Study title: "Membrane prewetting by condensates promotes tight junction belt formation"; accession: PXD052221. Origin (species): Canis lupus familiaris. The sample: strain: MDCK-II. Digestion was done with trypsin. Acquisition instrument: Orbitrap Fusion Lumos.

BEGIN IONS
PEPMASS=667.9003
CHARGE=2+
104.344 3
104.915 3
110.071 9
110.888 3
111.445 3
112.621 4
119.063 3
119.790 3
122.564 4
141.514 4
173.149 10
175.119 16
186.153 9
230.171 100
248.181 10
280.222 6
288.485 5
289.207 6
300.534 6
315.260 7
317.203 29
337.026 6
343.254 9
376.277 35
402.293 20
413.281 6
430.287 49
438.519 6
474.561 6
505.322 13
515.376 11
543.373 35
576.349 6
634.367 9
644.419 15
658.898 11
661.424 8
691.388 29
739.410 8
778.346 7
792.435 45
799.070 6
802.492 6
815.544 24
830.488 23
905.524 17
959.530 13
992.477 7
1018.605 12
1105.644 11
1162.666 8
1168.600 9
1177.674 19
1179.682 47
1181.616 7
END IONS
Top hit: (tmt)-SLITGEEK(tmt) [very strong]
PTMs: a TMT 6/10/11-plex tag on the N-terminus and a TMT 6/10/11-plex tag on K8
Elemental formula: C53[13C]8H105N11[15N]2O19
Calculated mass: 1333.7859 Da
Matched intensity: 61%
Bond coverage: 7 of 7
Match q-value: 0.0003
Protein match: non-specific serine/threonine protein kinase (NEK1, A0A8C0P5L2)
Stretches of unproven order: none
Peaks accounted for: 230.17 = cleaved tag, 289.21 = a1+, 317.20 = b1+, 376.28 = y1+, 402.29 = a2+, 430.29 = b2+, 505.32 = y2+, 515.38 = a3+, 543.37 = b3+, 634.37 = y3+, 644.42 = b4+, 658.90 = precursor-H2O++, 691.39 = y4+, 792.44 = y5+, 802.49 = a6+, 830.49 = b6+, 905.52 = y6+, 959.53 = b7+, 1018.61 = y7+